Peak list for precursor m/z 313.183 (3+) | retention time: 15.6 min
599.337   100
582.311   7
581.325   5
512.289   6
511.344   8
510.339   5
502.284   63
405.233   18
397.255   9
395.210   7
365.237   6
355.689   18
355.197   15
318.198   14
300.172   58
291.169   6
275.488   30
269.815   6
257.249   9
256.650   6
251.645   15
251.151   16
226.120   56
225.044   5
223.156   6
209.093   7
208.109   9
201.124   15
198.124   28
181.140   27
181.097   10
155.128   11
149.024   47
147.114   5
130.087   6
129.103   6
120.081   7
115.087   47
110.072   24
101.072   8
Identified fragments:
y1 +R(+6.02) 181.140
y2 +H 318.198
y3 +S 405.233
y4 +P 502.284
y4²⁺ 251.645
y5 +P 599.337
y5²⁺ 300.172
y7³⁺ +PQ 275.488
y5-H2O 581.325
y5-NH3 582.311
y5-H2O²⁺ 291.169
y6-H2O²⁺ 355.197
y6-NH3²⁺ 355.689
internal PQ-CO 198.124
internal PQ 226.120
imm. Q 101.072
imm. H 110.072
Candidate: LPQPPSHR(+6.02) (0.99)
Modifications: a heavy SILAC label on R8
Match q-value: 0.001
Residues the ladder does not order: P2-Q3

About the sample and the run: The sample is from Homo sapiens. Quantitative proteomic characterization of stomach (gastric) cancer cell lines using a SILAC-labelled reference proteome as an internal standard. Several gastric cancer cell lines (SNU-1, SNU-5, SNU-16, MKN-45, MKN-74) were analysed with replicates and peptide fractionation. The sample: strain: SNU-16; material: cells; health: stomach cancer; fraction: fraction 6. Digested with trypsin. Peptides were fragmented with HCD and the spectra were recorded on Q Exactive.